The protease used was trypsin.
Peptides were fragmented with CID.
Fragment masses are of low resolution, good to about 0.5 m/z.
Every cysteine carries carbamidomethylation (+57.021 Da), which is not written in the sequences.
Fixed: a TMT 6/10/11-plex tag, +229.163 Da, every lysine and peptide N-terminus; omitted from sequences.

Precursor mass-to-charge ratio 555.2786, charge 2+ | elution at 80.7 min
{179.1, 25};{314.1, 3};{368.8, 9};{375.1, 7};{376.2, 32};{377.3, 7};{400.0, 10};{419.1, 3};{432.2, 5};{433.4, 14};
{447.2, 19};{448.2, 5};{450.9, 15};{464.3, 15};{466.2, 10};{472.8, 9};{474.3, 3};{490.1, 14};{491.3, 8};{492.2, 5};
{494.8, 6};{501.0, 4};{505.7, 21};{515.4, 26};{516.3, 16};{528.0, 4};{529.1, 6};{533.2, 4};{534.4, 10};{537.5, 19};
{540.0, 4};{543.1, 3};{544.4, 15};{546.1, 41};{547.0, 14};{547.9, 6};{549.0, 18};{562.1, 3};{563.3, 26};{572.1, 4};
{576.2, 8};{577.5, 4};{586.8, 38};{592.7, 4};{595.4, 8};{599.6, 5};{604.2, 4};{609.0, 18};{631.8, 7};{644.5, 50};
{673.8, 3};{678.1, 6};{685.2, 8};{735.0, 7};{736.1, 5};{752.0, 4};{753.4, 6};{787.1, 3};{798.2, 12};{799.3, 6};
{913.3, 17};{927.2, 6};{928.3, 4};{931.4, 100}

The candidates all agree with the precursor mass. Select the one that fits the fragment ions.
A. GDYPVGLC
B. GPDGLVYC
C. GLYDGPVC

Which one? C, GLYDGPVC.

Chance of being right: 95%
Labelled peaks:
ion	m/z
b7	931.4
parent-H2O^2	546.1
b3	563.3
y1	179.1
b7-H2O	913.3
b2	400.0
y3	375.1
y5-H2O	529.1
y4	432.2